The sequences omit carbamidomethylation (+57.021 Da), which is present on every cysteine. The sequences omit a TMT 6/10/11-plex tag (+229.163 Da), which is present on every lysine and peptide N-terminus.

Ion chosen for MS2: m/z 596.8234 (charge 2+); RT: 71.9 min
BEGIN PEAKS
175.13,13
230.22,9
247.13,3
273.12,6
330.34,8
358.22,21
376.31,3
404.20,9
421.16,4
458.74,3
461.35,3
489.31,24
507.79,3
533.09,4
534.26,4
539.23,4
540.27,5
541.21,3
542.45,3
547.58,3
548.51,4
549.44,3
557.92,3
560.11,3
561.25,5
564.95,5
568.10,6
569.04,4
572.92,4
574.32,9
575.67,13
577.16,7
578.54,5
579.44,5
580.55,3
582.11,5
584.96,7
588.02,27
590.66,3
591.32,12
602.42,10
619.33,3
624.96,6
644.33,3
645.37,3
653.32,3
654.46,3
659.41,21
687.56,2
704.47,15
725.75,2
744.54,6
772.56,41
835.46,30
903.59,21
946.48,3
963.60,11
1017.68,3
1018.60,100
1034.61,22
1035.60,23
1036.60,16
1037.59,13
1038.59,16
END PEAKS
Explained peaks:
175.13  y1
421.16  y3
591.32  y5
704.47  y6
835.46  y7
358.22  b1
489.31  b2
602.42  b3
659.41  b4
772.56  b5
903.59  b6
1018.60  b7
273.12  y2-NH3
404.20  y3-NH3
330.34  a1
461.35  a2
744.54  a5
574.32  a3 or y5-NH3
588.02  precursor-H2O^2
Sequence: QMLGIMDR
Confidence: confident
Mods: only the fixed ones
Elemental formula: C47[13C]4H90N13[15N]O14S2
Calculated monoisotopic mass: 1191.6307 Da
Bonds covered: 7 of 7
Protein: ATP-dependent RNA helicase DHX8 (DHX8, Q14562)
Precursor neutral mass: 1191.632 Da

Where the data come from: The origin of the sample is Homo sapiens. Recorded for this sample: run type: fraction series; strain: Jurkat; material: cells; health: T-cell acute lymphoblastic leukemia cell line; time: 4 hours; tmt channels: vehicle (DMSO) x3, ALV1 1 µM, ALV2 1 µM; fraction: 11. The peptides come from proteins digested with trypsin. Instrument: Orbitrap Fusion Lumos; fragmentation: CID. Fragment m/z values are accurate only to about 0.5.